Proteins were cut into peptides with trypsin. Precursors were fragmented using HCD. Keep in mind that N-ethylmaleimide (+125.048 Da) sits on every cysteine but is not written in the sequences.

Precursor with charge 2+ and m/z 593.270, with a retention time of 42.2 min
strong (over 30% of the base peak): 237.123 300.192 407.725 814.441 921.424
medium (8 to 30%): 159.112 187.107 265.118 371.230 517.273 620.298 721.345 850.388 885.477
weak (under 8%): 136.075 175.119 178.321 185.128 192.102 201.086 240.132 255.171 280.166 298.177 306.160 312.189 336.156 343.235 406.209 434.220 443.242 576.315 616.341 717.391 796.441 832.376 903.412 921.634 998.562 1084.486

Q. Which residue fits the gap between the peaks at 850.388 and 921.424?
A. Observed 71.036, residue mass 71.037, matched to alanine (A).

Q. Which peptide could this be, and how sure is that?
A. TYAETWQMR
Match confidence: firm, 99%
Competing matches: none in contention

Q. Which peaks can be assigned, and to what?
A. 136.08 -> imm(Y) | 175.12 -> y1+ | 201.09 -> int(AE) | 237.12 -> a2+ | 265.12 -> b2+ | 306.16 -> y2+ | 336.16 -> b3+ | 434.22 -> y3+ | 620.30 -> y4+ | 721.35 -> y5+ | 832.38 -> y6-H2O+ | 850.39 -> y6+ | 903.41 -> y7-H2O+ | 921.42 -> y7+ | 1084.49 -> y8+

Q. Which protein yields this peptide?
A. RHTO0S06e01530g1_1 (RHTO0S_06e01530g, A0A061B194, Rhodotorula toruloides), residues 150 to 158 (shared; other genes: 1).

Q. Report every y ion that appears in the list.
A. y1, y2, y3, y4, y5, y6, y7 and y8.

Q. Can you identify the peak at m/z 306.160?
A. The peak at m/z 306.160 belongs to y2+, i.e. the last 2 residues (MR), charge 1+.

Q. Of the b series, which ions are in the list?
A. b2 and b3.